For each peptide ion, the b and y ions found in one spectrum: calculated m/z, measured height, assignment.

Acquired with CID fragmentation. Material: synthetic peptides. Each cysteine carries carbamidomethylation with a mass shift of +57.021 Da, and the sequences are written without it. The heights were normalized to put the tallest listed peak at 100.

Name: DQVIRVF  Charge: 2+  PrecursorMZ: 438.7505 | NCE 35
633.408/100 (y5);534.340/85 (y4);244.093/76 (b2);421.256/57 (y3);343.161/45 (b3);711.415/24 (b6);166.086/22 (y1);356.211/10 (b6 2+);456.245/10 (b4);612.346/9 (b5)
265.155/7 (y2);306.677/3 (b5 2+);381.237/2 (y6 2+)

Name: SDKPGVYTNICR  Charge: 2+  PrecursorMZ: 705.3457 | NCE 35
1079.530/100 (y9);604.316/48 (y10 2+);826.388/26 (y6);540.269/12 (y9 2+);982.477/9 (y8);584.304/8 (b6);663.324/8 (y5);562.277/3 (y4);747.367/3 (b7);925.456/3 (y7)
331.161/2 (b3);335.150/2 (y2);428.214/1 (b4);448.234/1 (y3);661.830/1 (y11 2+);1075.542/1 (b10);1235.573/1 (b11)

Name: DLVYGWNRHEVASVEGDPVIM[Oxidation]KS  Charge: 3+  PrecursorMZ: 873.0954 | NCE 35
964.450/100 (b17 2+);690.385/38 (y6);805.412/36 (y7);720.855/35 (b12 2+);1119.053/34 (b20 2+);1062.511/29 (b19 2+);685.336/27 (b11 2+);1192.571/26 (b21 2+);635.802/24 (b10 2+);764.371/22 (b13 2+)
991.477/17 (y9);1064.018/15 (y19 2+);1145.550/14 (y20 2+);906.937/10 (b16 2+);862.434/9 (y8);878.426/9 (b15 2+);1177.577/8 (y11);813.905/7 (b14 2+);807.396/6 (y15 2+);1248.614/6 (y12)
381.180/5 (y3);494.264/5 (y4);1090.545/5 (y10);571.281/4 (b9 2+);1004.495/4 (b8);1035.507/4 (y18 2+);942.468/3 (y17 2+);1012.977/3 (b18 2+);1141.554/3 (b9);1195.084/3 (y21 2+)
1347.682/3 (y13);328.187/2 (b3);734.351/2 (b6);848.394/2 (b7);1270.596/2 (b10);1369.665/2 (b11);548.271/1 (b5);738.866/1 (y14 2+)